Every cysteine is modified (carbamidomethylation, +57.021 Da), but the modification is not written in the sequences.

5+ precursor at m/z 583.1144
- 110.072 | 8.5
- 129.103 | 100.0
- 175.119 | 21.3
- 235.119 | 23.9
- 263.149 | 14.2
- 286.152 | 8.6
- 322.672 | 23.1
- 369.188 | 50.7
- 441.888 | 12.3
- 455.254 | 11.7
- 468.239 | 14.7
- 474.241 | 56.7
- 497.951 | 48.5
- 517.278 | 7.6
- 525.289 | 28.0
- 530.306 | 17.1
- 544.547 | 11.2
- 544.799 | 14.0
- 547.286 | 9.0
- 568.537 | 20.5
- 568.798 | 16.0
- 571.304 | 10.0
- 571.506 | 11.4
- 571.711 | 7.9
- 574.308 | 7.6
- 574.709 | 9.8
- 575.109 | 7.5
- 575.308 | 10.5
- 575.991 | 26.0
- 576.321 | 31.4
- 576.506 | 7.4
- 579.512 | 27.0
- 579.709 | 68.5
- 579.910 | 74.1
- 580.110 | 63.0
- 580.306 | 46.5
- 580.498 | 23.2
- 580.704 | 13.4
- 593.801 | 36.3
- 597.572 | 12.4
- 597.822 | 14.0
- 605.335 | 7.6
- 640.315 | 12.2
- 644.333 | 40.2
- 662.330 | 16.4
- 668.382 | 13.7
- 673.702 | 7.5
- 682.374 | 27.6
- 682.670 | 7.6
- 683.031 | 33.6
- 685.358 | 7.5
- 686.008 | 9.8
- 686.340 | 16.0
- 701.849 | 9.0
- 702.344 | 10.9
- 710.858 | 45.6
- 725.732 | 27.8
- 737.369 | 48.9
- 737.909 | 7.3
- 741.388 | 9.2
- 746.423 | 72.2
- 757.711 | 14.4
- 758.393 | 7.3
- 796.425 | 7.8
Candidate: REERPENKKPVKPHSSFKPDNHVR - 90%
Monoisotopic mass: 2910.5325 Da
Precursor mass error: +1.1 ppm
Intensity explained: 68%
Source protein: Protein PRRC2C (PRRC2C, Q9Y520)
Precursor neutral mass: 2910.536 Da
Ion assignments:
175.119 → y(1)
525.289 → y(4)
263.149 → y(4)++
640.315 → y(5)
737.369 → y(6)
369.188 → y(6)++
593.801 → y(10)++
662.330 → y(11)++
441.888 → y(11)+++
710.858 → y(12)++
474.241 → y(12)+++
286.152 → b(2)
682.374 → b(11)++
455.254 → b(11)+++
746.423 → b(12)++
497.951 → b(12)+++
530.306 → b(13)+++
575.991 → b(14)+++
683.031 → b(17)+++
725.732 → b(18)+++
796.425 → b(20)+++
701.849 → y(12)-H2O++
702.344 → y(12)-NH3++
575.308 → b(9)-H2O++
737.909 → b(12)-NH3++
579.512 → prec-H2O^5
579.709 → prec-NH3^5
235.119 → int(PH)
110.072 → imm. H
576.321 → b(14)+++ isotope
579.910 → prec-NH3^5 isotope
580.110 → prec-NH3^5 2nd isotope
580.306 → prec-NH3^5 3rd isotope

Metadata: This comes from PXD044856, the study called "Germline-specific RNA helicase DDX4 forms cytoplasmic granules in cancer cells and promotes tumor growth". The analysed material came from Homo sapiens. Recorded for this sample: treatment: anti-DDX4 immunoprecipitation; extract: immunoprecipitate. The protease here was trypsin. MS instrument: LTQ Orbitrap Elite | fragmentation: HCD.